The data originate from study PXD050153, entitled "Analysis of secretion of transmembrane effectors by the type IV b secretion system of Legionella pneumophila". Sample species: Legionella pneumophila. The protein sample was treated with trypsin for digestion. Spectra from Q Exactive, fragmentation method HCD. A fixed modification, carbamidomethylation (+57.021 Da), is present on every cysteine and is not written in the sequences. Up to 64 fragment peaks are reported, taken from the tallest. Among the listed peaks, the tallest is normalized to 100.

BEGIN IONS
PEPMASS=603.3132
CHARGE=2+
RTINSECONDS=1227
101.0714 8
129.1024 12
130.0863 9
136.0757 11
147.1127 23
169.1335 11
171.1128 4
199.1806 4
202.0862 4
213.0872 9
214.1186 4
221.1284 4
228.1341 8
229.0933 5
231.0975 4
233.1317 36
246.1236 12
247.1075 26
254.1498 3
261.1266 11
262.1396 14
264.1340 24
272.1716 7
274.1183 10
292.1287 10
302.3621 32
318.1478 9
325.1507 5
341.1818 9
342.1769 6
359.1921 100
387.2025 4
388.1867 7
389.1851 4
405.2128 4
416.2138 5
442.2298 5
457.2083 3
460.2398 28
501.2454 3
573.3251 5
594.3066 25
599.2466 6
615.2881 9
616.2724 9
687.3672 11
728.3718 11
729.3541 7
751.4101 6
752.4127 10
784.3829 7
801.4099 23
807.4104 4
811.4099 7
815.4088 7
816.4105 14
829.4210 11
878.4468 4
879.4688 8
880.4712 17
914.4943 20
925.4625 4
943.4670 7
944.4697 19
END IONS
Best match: QYLNNLTPDK (99%)
Modified residues: none
Calculated monoisotopic mass: 1204.6088 Da
Precursor mass error: +2.5 ppm
Cleavages seen: 8 of 9
Precursor neutral mass: 1204.612 Da
Residues whose order the peaks leave open: Q1-Y2
Ion assignments: 101.0714 -> a1, 129.1024 -> y1-H2O, 130.0863 -> y1-NH3, 136.0757 -> imm. Y, 147.1127 -> y1, 213.0872 -> int PD, 228.1341 -> int LN, 229.0933 -> int NN, 262.1396 -> y2, 264.1340 -> a2, 274.1183 -> b2-H2O, 292.1287 -> b2, 341.1818 -> y3-H2O, 342.1769 -> int LNN, 359.1921 -> y3, 387.2025 -> b3-H2O, 388.1867 -> b3-NH3, 405.2128 -> b3, 442.2298 -> y4-H2O, 460.2398 -> y4, 501.2454 -> b4-H2O, 573.3251 -> y5, 594.3066 -> p-H2O²⁺, 615.2881 -> b5-H2O, 616.2724 -> b5-NH3, 687.3672 -> y6, 728.3718 -> b6-H2O, 729.3541 -> b6-NH3, 784.3829 -> y7-NH3, 801.4099 -> y7, 829.4210 -> b7-H2O, 914.4943 -> y8